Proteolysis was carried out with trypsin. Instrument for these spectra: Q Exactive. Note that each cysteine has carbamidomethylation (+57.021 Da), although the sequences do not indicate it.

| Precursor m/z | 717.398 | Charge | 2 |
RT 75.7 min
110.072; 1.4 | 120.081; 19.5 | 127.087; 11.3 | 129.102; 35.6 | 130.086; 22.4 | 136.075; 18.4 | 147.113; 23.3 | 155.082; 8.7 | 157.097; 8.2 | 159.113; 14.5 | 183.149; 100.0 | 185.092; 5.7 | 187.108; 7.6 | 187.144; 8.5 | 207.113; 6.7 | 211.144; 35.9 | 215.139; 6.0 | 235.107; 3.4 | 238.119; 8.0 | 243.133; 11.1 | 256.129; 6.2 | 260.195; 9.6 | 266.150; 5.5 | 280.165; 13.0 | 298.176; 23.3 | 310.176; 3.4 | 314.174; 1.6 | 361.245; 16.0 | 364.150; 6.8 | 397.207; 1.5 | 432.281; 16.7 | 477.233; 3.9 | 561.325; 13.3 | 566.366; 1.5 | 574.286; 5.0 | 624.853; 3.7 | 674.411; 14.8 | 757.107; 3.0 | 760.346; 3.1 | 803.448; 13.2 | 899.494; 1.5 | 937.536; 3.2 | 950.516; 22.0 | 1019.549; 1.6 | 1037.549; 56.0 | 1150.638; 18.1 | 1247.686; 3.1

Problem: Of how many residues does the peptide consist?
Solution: It contains 13 residues.

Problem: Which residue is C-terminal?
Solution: Lysine, written K.

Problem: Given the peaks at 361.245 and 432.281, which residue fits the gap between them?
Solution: That is a gap of 71.036, so it matches alanine (A) (residue mass 71.037).

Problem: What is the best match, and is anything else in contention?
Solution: {"VSPLSFELEATLK": "99%"}

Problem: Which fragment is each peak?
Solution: 120.081 immonium F, 129.102 y1-H2O, 130.086 y1-NH3, 147.113 y1, 157.097 internal-SP-CO, 159.113 a2, 183.149 internal-PL-CO, 185.092 internal-SP, 187.108 b2, 187.144 internal-TL-CO, 207.113 internal-SF-CO, 211.144 internal-PL, 215.139 internal-TL, 235.107 internal-SF, 243.133 internal-EL, 260.195 y2, 266.150 b3-H2O, 280.165 internal-SPL-H2O, 298.176 internal-SPL, 361.245 y3, 364.150 internal-SFE, 432.281 y4, 477.233 internal-LSFE, 561.325 y5, 574.286 internal-PLSFE, 674.411 y6, 803.448 y7, 950.516 y8, 1019.549 y9-H2O, 1037.549 y9, 1150.638 y10, 1247.686 y11